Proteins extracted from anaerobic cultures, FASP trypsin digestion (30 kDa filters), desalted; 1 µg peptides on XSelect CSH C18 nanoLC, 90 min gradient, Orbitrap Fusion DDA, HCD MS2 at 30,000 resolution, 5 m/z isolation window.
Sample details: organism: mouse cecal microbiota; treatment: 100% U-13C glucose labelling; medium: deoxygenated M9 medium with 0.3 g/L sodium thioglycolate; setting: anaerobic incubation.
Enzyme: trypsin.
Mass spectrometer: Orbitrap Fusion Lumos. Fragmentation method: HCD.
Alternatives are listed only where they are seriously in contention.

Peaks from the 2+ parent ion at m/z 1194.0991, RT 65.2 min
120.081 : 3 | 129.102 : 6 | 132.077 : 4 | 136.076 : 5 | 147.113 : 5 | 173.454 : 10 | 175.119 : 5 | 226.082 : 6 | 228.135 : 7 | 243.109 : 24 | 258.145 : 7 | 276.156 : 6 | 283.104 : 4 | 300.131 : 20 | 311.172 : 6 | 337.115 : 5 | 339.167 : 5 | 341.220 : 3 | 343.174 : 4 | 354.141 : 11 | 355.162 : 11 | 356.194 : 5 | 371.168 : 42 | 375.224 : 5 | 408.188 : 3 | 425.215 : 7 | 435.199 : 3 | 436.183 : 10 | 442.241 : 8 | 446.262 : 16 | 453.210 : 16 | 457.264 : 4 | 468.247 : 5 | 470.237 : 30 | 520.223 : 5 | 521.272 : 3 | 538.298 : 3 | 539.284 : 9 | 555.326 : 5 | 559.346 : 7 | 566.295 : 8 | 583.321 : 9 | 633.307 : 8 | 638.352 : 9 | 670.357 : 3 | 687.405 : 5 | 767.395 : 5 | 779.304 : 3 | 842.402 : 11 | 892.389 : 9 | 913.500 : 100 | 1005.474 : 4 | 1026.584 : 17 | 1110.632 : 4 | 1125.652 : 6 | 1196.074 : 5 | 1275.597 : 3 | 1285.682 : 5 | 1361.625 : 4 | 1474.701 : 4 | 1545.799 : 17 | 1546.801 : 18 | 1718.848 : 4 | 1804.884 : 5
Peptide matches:
- NQGAVISGDPYC(+57.02)VIPEQIAVEK: 0.99
Modifications: carbamidomethylation on C12
Error: -0.1 ppm
Matched intensity: 82%
Bonds covered: 17 of 21
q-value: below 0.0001
Stretches of unproven order: N1-Q2, G8-D9, P10-Y11, P15-E16
Peak annotations: 129.102 y1-H2O+ | 136.076 immonium Y | 147.113 y1+ | 226.082 b2-NH3+ | 228.135 int. GAV | 243.109 b2+ | 258.145 y2-H2O+ | 276.156 y2+ | 283.104 b3-NH3+ | 300.131 b3+ | 341.220 int. GAVI | 343.174 a4+ | 354.141 b4-NH3+ | 355.162 int. PEQ | 356.194 int. QGAV | 371.168 b4+ | 375.224 y3+ | 442.241 a5+ | 446.262 y4+ | 453.210 b5-NH3+ | 468.247 int. IPEQ | 470.237 b5+ | 520.223 int. PYC(+57.02)V | 539.284 int. PEQIA | 555.326 a6+ | 559.346 y5+ | 566.295 b6-NH3+ | 583.321 b6+ | 633.307 int. PYC(+57.02)VI | 638.352 int. PEQIAV | 670.357 b7+ | 687.405 y6+ | 842.402 b9+ | 913.500 y8+ | 1026.584 y9+ | 1125.652 y10+ | 1285.682 y11+ | 1361.625 b13+ | 1474.701 b14+ | 1545.799 y13+ | 1546.801 y13+ 13C | 1804.884 y16+